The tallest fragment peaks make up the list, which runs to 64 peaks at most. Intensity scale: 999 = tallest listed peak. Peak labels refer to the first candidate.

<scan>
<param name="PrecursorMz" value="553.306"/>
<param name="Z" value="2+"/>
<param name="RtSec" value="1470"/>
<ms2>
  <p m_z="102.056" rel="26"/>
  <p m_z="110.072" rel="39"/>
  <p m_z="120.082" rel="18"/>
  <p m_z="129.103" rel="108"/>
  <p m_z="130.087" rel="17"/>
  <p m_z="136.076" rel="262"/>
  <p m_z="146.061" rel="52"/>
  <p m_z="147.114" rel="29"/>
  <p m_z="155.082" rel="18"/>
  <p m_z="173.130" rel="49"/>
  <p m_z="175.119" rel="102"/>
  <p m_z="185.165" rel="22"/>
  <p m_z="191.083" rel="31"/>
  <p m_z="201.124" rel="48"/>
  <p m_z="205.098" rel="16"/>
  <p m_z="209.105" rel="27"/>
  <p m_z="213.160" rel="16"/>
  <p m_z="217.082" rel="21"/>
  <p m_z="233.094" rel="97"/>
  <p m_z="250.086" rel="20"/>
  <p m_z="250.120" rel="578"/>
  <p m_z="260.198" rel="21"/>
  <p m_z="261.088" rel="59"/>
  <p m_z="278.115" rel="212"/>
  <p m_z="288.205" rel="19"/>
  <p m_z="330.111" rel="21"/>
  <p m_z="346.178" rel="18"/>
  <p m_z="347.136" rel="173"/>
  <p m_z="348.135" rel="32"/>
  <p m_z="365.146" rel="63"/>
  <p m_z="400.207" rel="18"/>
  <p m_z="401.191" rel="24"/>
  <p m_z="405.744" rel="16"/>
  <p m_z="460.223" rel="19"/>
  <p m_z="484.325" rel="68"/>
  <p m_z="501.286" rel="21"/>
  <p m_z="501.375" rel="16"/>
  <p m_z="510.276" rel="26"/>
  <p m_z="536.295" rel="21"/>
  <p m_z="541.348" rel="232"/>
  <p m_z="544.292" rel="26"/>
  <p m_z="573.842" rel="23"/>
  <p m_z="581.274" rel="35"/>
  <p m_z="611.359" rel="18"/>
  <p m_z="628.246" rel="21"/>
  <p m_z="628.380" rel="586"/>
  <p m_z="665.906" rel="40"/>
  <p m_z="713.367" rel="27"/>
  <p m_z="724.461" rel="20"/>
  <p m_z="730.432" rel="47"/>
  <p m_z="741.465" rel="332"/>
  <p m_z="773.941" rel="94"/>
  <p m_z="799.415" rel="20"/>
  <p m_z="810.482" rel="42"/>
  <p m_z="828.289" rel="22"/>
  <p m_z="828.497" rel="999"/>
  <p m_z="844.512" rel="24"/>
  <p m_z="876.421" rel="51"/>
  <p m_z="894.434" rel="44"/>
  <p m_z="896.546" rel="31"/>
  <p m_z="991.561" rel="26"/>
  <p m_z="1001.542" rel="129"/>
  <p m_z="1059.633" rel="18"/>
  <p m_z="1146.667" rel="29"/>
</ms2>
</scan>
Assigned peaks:
y1 +R 175.119
y2 +L 288.205
y4 +PV 484.325
y5 +G 541.348
y6 +S 628.380
y7 +L 741.465
y8 +S 828.497
y9 +Y 991.561
b2 +NY 278.115
b3 +S 365.146
y6-NH3 611.359
y8-H2O 810.482
y8-H2O^2 405.744
b2-NH3 261.088
b3-H2O 347.136
b4-H2O 460.223
a2 250.120
internal GP 155.082
internal SL-CO 173.130
internal VL-CO 185.165
internal SL 201.124
internal VL 213.160
imm(Y) 136.076
Candidates:
  NYSLSGPVLR 99%
Chemical formula: C49H80N14O15
Share of listed intensity explained: 74%
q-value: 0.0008
From protein: NADH-quinone oxidoreductase subunit D (nuoD, A0A1M6KVT4)
Protein positions: 211-220
Observed mass: 1104.597 Da
Cleavage: one end was not made by the enzyme

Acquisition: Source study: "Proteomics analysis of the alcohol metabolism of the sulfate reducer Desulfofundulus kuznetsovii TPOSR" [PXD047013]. The biological material was derived from Desulfofundulus sp. TPOSR. The study asks which enzymes a newly isolated thermophilic sulfate reducer uses to oxidise methanol, since its methyl transferase operon is incomplete. Cells were grown with sulfate and methanol, ethanol or lactate as electron donor, in medium with or without cobalt and vitamin B12, and whole-cell proteomes were compared by label-free quantification. The sample: strain: TPOSR (DSM 110707); genome: GCF_011393055.1; material: cells; treatment: lactate (20 mM) as electron donor; time: mid-exponential phase. Digestion was done with trypsin. Fragmentation: HCD; instrument: Orbitrap Exploris 480.